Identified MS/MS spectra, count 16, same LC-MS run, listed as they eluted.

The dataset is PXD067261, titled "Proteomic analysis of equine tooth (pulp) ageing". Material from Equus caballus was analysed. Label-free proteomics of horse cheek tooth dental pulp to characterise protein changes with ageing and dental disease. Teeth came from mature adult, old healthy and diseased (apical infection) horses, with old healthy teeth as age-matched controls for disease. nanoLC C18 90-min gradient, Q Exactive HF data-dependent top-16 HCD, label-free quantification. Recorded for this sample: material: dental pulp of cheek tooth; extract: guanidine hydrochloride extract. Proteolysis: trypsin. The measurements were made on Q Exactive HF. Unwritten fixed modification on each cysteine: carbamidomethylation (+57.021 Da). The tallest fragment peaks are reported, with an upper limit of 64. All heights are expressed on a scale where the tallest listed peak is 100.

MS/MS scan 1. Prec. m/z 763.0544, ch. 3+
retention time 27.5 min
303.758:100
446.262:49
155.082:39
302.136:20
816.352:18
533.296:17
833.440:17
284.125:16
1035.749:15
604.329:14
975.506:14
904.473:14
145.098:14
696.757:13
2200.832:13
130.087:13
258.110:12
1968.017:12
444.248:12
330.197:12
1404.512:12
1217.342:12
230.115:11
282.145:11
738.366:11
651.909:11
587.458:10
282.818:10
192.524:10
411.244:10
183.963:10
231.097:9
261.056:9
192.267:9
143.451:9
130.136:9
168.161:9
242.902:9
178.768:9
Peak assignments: y4 at 446.262; y5 at 533.296; y6 at 604.329; y8 at 833.440; y9 at 904.473; y10 at 975.506; b3 at 302.136; y1-NH3 at 130.087; y20-H2O at 1968.017; b2-H2O at 155.082; b3-H2O at 284.125; a2 at 145.098; internal EVSK at 444.248
Top hit: ATEVSKAPEAQEAAATQASPTTK 90%

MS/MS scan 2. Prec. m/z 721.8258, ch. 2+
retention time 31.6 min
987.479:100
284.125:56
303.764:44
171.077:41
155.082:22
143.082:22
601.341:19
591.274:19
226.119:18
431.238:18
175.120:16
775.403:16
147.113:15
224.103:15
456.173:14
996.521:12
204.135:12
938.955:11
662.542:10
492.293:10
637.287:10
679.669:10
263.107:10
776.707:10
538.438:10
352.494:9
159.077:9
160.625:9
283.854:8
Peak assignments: y1 at 147.113; y2 at 204.135; y6 at 591.274; y8 at 775.403; y10 at 987.479; b5 at 456.173; internal PGE at 284.125
Top hit: DGPGEPDALGNSEGK 90%

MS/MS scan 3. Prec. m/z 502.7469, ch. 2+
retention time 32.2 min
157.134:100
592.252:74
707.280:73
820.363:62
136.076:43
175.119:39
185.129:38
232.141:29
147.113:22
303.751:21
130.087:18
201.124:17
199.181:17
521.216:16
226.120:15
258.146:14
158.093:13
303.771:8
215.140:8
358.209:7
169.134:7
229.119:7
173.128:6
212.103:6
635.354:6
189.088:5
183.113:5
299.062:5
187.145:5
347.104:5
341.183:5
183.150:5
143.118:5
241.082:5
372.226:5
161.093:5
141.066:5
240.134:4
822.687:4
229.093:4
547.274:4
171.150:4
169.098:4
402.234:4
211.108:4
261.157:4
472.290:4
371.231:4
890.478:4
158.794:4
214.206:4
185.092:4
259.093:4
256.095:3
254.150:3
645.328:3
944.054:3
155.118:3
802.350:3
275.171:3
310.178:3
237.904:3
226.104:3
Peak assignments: y1 at 175.119; y2 at 232.141; y4 at 521.216; y5 at 592.252; y6 at 707.280; y7 at 820.363; b2 at 185.129; y1-NH3 at 158.093; y7-H2O at 802.350; a2 at 157.134; internal LD-CO at 201.124; internal LD at 229.119; internal DAC at 347.104
Top hit: ALLDACEGR 99%

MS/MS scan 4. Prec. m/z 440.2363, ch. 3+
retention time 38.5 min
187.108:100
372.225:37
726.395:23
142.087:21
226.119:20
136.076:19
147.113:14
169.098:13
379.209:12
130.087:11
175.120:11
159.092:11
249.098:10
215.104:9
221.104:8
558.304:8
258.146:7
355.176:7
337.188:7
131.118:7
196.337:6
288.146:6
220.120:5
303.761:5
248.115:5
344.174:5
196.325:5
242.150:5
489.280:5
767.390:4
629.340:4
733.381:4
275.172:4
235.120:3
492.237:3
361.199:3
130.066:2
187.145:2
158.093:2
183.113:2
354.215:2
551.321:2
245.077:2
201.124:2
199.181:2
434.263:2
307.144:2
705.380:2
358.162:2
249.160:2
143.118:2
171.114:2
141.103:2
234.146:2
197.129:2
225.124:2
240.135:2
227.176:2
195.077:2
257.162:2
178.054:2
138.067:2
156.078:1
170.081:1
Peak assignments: y1 at 147.113; y2 at 275.172; y3 at 372.225; y4 at 558.304; y5 at 629.340; y6 at 726.395; b2 at 215.104; y1-NH3 at 130.087; y2-H2O at 257.162; y2-NH3 at 258.146; y3-H2O at 354.215; a2 at 187.108; internal PA-CO at 141.103; internal PA at 169.098; internal PQ at 226.119; internal HP at 235.120; internal LQ at 242.150; internal PAW at 355.176; internal LQH at 379.209; internal HPAW at 492.237; imm W at 159.092
Top hit: DVLQHPAWPQK 99%

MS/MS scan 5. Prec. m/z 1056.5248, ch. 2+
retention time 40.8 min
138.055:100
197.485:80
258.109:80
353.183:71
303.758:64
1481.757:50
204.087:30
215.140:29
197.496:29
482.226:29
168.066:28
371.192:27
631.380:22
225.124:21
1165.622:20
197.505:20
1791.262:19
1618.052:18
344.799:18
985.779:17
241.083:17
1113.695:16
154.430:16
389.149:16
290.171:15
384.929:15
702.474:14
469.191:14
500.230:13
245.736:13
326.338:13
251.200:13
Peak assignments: y5 at 631.380; y10 at 1165.622; y13 at 1481.757; b3 at 371.192; b4 at 500.230; b2-H2O at 225.124; b3-H2O at 353.183; b4-H2O at 482.226; a2 at 215.140; internal QEM at 389.149
Top hit: ELQEMSTQGSNYINKEIK 90%

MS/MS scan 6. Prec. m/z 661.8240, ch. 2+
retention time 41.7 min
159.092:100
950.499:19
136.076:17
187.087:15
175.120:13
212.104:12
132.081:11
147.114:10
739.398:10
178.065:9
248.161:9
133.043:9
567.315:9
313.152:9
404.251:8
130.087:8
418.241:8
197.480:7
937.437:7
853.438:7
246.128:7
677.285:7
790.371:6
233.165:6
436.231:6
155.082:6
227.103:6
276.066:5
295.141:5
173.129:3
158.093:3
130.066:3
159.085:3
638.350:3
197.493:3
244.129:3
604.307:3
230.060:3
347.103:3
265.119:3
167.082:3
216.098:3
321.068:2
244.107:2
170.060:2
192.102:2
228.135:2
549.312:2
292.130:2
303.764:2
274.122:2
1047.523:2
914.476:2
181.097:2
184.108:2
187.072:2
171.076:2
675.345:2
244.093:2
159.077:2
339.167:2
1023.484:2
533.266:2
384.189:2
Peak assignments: y1 at 147.114; y2 at 248.161; y4 at 404.251; y5 at 567.315; y6 at 638.350; y7 at 739.398; y8 at 853.438; y9 at 950.499; b2 at 187.072; y1-NH3 at 130.087; y5-H2O at 549.312; a2 at 159.077; internal PN-CO at 184.108; internal PN at 212.104; internal NT at 216.098; internal GW at 244.107; internal AYG at 292.130; internal PNT-H2O at 295.141; internal PNT at 313.152; internal PNTA at 384.189; imm Y at 136.076; imm W at 159.092
Top hit: EGWPNTAYGVTK 99%

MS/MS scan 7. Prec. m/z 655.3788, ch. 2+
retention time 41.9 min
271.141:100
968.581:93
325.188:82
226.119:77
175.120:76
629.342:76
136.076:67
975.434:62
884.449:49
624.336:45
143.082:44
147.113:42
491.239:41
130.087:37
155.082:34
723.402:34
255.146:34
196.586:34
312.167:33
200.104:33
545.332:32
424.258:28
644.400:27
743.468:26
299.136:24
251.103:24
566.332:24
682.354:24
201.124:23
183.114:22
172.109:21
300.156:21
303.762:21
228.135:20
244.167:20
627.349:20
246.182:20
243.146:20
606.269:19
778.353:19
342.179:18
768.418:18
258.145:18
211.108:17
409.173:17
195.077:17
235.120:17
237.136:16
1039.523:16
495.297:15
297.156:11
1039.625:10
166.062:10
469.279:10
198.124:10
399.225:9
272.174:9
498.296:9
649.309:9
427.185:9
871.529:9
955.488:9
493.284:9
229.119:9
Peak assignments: y1 at 147.113; y2 at 246.182; y5 at 545.332; y6 at 644.400; y7 at 743.468; y8 at 871.529; y9 at 968.581; y10 at 1039.625; b2 at 143.082; b3 at 271.141; b4 at 342.179; y1-NH3 at 130.087; a3 at 243.146; internal QAP at 297.156; internal VAE at 300.156; internal PQV at 325.188; internal VVAE at 399.225; internal PQVV at 424.258; internal PQVVA at 495.297; internal PQVVAE at 624.336
Top hit: AAQAPQVVAEVVK 99%
Probably mixed in: LQRELEDATETADAMNR (3+, m/z 654.98): y1 at 175.120; y4 at 491.239; y5 at 606.269; y7 at 778.353; b7 at 884.449; b8 at 955.488

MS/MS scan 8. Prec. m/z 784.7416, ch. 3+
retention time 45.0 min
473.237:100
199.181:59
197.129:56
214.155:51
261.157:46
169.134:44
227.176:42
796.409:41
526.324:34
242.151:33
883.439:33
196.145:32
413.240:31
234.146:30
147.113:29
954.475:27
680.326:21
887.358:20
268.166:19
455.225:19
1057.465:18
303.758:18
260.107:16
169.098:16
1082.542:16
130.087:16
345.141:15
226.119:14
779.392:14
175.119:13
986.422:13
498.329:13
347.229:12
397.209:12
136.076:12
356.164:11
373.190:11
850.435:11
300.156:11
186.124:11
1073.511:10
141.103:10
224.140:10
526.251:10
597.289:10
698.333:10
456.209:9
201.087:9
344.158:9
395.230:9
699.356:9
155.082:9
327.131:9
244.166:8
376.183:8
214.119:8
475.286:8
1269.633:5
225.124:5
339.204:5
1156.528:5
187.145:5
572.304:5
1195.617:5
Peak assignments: y1 at 147.113; y2 at 234.146; y3 at 347.229; y4 at 475.286; b2 at 242.151; b3 at 373.190; y1-NH3 at 130.087; b2-H2O at 224.140; b2-NH3 at 225.124; b3-NH3 at 356.164; a2 at 214.155
Top hit: QIMQVDEHARPQTTLEQLSK 90%

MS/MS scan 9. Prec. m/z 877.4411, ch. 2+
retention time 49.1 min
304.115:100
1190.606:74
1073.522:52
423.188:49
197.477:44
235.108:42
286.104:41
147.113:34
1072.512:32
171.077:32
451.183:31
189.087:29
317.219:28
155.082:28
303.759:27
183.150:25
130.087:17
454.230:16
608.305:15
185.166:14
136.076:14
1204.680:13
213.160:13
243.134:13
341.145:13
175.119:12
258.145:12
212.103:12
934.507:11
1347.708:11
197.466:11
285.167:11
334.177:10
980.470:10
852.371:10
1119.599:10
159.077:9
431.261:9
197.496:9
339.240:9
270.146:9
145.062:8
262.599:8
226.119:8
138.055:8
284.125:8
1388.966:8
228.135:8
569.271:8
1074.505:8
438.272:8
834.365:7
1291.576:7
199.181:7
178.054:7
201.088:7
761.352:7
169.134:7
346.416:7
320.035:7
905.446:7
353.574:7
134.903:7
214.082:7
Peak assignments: y1 at 147.113; y5 at 608.305; y7 at 852.371; y8 at 980.470; y10 at 1190.606; b2 at 189.087; b3 at 304.115; b4 at 451.183; y1-NH3 at 130.087; y2-H2O at 258.145; y7-H2O at 834.365; b2-H2O at 171.077; b3-H2O at 286.104; a4 at 423.188; internal PIK at 339.240
Top hit: STDFIPIKEDFGQEK 99%

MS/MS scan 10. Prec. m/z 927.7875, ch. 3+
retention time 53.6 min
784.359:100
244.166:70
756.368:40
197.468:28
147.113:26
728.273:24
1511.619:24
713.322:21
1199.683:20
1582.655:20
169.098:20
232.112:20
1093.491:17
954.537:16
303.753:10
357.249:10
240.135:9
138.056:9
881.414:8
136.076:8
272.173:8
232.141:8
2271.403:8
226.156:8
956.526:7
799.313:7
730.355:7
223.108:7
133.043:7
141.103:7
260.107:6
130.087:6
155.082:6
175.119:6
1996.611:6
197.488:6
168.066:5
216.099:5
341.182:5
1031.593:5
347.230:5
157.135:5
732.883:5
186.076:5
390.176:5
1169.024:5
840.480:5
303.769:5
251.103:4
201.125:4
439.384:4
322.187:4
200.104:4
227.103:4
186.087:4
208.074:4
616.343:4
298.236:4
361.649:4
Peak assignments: y1 at 147.113; y2 at 244.166; y3 at 357.249; y9 at 1031.593; y11 at 1199.683; b6 at 713.322; b7 at 784.359; b8 at 881.414; b10 at 1093.491; b14 at 1511.619; b15 at 1582.655; y1-NH3 at 130.087; y2-H2O at 226.156; a7 at 756.368; internal AP-CO at 141.103; internal AP at 169.098; internal QA at 200.104; internal APA at 240.135; internal PAAT at 341.182; internal QNF at 390.176
Top hit: [+42.0106]-AEGERQAPPDSSEDAPAATQNFIIPK 90%

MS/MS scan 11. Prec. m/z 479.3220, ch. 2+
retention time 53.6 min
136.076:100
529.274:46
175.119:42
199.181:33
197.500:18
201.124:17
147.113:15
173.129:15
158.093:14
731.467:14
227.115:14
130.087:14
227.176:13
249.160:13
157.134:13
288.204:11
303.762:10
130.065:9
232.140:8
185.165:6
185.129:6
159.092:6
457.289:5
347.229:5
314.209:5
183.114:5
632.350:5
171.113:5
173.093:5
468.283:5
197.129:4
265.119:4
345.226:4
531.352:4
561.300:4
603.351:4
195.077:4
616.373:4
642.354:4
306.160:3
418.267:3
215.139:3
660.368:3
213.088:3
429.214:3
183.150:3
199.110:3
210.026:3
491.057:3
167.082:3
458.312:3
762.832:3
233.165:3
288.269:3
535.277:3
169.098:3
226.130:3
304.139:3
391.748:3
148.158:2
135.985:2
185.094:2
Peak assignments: y1 at 147.113; y3 at 347.229; y4 at 418.267; y5 at 531.352; y7 at 731.467; b2 at 227.176; b3 at 314.209; y1-NH3 at 130.087; y4-NH3++ at 201.124; a2 at 199.181
Top hit: LLSILATVK 99%

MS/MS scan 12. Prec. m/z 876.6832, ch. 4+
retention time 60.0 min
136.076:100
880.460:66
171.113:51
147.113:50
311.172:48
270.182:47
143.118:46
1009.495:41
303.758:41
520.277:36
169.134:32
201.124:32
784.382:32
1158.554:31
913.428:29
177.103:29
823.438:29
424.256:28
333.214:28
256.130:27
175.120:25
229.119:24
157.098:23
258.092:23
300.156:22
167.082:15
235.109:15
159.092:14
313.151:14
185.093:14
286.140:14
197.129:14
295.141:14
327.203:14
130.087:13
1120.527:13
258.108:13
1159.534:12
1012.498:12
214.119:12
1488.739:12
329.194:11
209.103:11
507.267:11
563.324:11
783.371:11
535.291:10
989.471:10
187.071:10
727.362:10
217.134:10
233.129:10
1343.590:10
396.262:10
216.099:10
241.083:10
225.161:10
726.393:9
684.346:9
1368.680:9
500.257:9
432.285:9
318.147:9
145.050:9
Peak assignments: y1 at 147.113; y3 at 333.214; y4 at 432.285; y5 at 563.324; y6 at 726.393; y7 at 823.438; y8 at 880.460; y9 at 1009.495; y18++ at 1012.498; b2 at 171.113; b3 at 270.182; y1-NH3 at 130.087; y10-NH3 at 1120.527; y14-H2O++ at 784.382; a2 at 143.118; internal PS-CO at 157.098; internal PS-H2O at 167.082; internal PV-CO at 169.134; internal PS at 185.093; internal EG at 187.071; internal PV at 197.129; internal TV at 201.124; internal VN at 214.119; internal SQ at 216.099; internal VE at 229.119; internal QE at 258.108; internal TPS at 286.140; internal PSQ-H2O at 295.141; internal PVN at 311.172; internal PSQ at 313.151; internal GPY at 318.147; internal VNI at 327.203; internal PVNI at 424.256; imm Y at 136.076
Top hit: GLVEPVNIVDNGDGTHTVTYTPSQEGPYMVSVK 90%

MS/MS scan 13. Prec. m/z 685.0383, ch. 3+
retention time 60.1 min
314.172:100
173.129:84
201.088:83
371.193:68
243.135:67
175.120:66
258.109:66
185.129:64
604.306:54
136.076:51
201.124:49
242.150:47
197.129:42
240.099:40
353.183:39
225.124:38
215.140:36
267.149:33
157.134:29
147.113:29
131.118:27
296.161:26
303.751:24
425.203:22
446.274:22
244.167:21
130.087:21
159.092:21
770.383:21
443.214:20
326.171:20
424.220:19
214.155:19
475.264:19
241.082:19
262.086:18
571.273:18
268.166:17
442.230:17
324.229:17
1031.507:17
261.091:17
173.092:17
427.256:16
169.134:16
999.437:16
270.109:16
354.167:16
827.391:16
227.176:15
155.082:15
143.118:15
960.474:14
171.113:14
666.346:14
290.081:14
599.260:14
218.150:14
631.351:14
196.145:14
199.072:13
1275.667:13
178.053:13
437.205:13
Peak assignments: y1 at 175.120; y4 at 475.264; y5 at 604.306; y8 at 960.474; y9 at 1031.507; b2 at 171.113; b3 at 242.150; a2 at 143.118; a3 at 214.155
Top hit: LGASVIGIDPVAENIETAQR 90%

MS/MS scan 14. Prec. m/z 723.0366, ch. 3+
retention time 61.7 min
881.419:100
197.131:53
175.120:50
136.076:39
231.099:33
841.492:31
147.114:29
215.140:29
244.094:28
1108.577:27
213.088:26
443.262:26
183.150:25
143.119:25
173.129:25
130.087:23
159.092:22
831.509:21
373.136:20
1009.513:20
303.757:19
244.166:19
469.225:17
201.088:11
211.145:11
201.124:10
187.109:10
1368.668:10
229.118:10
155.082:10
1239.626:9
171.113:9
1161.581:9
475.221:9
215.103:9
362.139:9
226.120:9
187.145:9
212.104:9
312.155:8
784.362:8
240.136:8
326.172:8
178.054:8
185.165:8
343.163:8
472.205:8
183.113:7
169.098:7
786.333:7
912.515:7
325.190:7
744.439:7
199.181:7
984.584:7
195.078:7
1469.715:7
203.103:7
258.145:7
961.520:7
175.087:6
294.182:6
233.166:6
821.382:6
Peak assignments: y1 at 175.120; y3 at 469.225; y6 at 784.362; y7 at 881.419; y8 at 1009.513; y9 at 1108.577; y10 at 1239.626; y11 at 1368.668; y12 at 1469.715; b2 at 215.103; b3 at 343.163; b4 at 472.205; a2 at 187.109; internal TEM at 362.139; internal DQE at 373.136; internal LTEM at 475.221; imm Y at 136.076
Top hit: VDQEILTEMVKPSIDYMR 99%

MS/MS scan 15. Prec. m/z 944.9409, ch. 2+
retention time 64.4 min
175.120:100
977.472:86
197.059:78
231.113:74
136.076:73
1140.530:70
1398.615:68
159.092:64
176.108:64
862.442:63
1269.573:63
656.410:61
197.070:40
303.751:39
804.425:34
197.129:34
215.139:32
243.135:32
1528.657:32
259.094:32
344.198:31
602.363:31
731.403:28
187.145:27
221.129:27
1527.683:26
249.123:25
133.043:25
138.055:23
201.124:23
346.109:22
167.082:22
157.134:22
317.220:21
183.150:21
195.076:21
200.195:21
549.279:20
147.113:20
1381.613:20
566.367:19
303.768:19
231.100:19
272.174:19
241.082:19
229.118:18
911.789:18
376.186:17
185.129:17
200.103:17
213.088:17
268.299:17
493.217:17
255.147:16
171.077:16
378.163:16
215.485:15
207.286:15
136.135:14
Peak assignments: y1 at 175.120; y5 at 602.363; y6 at 731.403; y7 at 862.442; y8 at 977.472; y9 at 1140.530; y10 at 1269.573; y11 at 1398.615; y12 at 1527.683; b2 at 249.123; y11-NH3 at 1381.613; b2-H2O at 231.113; b3-H2O at 344.198; a2 at 221.129; internal TL-CO at 187.145; internal TL-H2O at 197.129; internal TL at 215.139; internal EE-CO at 231.100; internal EE-H2O at 241.082; internal LE at 243.135; internal EE at 259.094; imm Y at 136.076
Top hit: FTLEEEYDMESVLQR 99%

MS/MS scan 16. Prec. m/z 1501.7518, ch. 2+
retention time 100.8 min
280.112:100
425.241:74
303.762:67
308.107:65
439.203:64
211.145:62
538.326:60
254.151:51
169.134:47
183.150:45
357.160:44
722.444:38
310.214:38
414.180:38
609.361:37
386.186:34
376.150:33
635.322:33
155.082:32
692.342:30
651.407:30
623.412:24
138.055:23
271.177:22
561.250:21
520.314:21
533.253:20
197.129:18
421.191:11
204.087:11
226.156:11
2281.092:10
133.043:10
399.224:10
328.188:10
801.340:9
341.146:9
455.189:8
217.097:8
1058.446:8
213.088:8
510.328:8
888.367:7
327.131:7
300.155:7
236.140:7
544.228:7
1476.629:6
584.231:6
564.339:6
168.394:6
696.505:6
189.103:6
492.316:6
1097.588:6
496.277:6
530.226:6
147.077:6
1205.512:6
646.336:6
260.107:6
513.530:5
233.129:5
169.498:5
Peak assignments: y3 at 439.203; y5 at 635.322; y6 at 692.342; b2 at 211.145; b5 at 538.326; b6 at 651.407; b7 at 722.444; b10 at 1097.588; y3-H2O at 421.191; b5-H2O at 520.314; a2 at 183.150; a5 at 510.328; a6 at 623.412; internal GPV at 254.151; internal DIA at 300.155; internal PIV at 310.214; internal GGPD at 327.131; internal IVD at 328.188; internal PDQ at 341.146; internal PVC at 357.160; internal PYD at 376.150; internal VDIA at 399.224; internal GPVC at 414.180; internal PIVD at 425.241; internal PIVDIA at 609.361; imm C(cam) at 133.043
Top hit: LPIVDIAPYDVGGPDQEFGVDIGPVCFL 90%